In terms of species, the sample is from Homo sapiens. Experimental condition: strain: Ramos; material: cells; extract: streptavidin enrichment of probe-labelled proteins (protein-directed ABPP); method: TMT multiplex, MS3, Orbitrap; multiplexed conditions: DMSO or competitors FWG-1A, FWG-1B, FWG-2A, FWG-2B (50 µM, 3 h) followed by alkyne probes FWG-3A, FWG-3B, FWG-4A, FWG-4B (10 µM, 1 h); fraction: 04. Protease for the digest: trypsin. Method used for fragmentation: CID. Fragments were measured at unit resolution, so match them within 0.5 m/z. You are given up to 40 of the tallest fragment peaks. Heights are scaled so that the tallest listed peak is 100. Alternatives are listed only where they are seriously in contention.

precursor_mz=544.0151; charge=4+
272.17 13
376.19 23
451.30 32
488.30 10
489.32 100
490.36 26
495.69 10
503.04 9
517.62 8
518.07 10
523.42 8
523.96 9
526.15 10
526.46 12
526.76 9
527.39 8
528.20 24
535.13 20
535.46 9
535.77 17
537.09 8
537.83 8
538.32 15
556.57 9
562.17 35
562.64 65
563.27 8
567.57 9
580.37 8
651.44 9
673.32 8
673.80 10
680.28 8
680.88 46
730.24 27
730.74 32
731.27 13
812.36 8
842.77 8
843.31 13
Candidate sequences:
#1 (tmtpro)-ALPQNDDHYVM(ox)QEHR (good)
Chemical formula: C86[13C]7H142N26[15N]2O30S | Theoretical neutral mass: 2172.0343 Da | Error: -1.4 ppm | Explained intensity: 39% | Bonds covered: 5 of 14 | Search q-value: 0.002 | Species: Homo sapiens | Order not shown by the fragments: P3-Q4, D6-Y9, V10-R15
Ions assigned: 489.32: b2 | 562.64: y13+++ | 730.74: y11++ | 490.36: b2 isotope | 376.19: b1 | 843.31: y13++ | 680.28: b9++ | 673.32: y10++